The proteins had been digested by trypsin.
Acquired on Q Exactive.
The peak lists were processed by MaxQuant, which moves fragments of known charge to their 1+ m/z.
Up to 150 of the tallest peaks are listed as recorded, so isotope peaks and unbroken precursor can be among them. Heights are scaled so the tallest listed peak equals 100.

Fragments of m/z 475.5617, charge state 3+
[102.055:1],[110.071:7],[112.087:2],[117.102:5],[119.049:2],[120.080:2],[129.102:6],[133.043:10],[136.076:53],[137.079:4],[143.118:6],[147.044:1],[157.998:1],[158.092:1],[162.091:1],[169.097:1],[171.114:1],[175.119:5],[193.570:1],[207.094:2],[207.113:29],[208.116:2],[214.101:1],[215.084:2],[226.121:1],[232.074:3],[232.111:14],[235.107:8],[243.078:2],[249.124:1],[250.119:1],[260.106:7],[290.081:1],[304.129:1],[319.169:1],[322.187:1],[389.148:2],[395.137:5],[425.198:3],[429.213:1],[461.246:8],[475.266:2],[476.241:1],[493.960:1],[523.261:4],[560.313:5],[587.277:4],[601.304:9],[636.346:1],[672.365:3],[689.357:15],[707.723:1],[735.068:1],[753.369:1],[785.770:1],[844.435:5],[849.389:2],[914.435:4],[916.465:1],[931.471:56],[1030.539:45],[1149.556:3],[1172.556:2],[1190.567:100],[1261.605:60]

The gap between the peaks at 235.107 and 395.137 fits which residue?
They sit 160.030 apart, and that matches cysteine (C) with carbamidomethylation (residue mass 160.031).

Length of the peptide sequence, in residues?
Residues: 13.

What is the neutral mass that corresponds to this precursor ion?
Using (m/z − 1.00728) × 3, the mass is 1423.663 Da.

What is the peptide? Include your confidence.
YAC[+57.0215]VSSRPGQSGR (very high, 99%)

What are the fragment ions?
175.119 [y1], 319.169 [y3], 601.304 [y6], 844.435 [y8], 931.471 [y9], 1030.539 [y10], 1190.567 [y11], 1261.605 [y12], 235.107 [b2], 395.137 [b3], 158.092 [y1-17], 914.435 [y9-17], 1172.556 [y11-18], 587.277 [y11-17(2+)], 207.113 [a2], 232.074 [int(AC[+57.0215])], 232.111 [int(C[+57.0215]V-28)], 260.106 [int(C[+57.0215]V)], 112.087 [immonium R-17], 133.043 [immonium C(cam)], 136.076 [immonium Y], 137.079 [immonium Y 13C], 208.116 [a2 13C]

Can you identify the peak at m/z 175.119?
The peak at m/z 175.119 is the ion y1, which here means the last residue (R), charge 1+.

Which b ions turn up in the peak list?
b2 and b3.